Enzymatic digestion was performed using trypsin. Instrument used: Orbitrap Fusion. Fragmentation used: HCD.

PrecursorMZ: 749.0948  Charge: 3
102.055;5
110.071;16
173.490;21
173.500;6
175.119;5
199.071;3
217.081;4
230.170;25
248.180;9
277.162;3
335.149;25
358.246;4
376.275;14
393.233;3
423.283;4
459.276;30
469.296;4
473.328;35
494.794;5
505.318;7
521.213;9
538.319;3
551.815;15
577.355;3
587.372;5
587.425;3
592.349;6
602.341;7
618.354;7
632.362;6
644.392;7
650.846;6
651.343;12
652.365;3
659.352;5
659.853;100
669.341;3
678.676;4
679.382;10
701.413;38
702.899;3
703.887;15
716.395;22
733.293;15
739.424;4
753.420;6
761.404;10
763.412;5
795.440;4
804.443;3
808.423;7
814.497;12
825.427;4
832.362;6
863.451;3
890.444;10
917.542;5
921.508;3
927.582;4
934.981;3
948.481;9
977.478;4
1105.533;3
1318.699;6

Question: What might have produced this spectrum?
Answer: (+229.16)-K(+229.16)GASDANTDLIGGNPK(+229.16)
Chance of being right: 99%
Runners-up: none found

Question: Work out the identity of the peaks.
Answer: 376.275 y1; 473.328 y2; 587.372 y3; 644.392 y4; 701.413 y5; 814.497 y6; 927.582 y7; 587.425 b1; 358.246 b3++; 917.542 b5; 459.276 b5++; 494.794 b6++; 551.815 b7++; 602.341 b8++; 1318.699 b9; 659.853 b9++; 716.395 b10++; 650.846 b9-H2O++; 651.343 b9-NH3++; 199.071 internal TD-H2O; 217.081 internal TD; 230.170 tag ion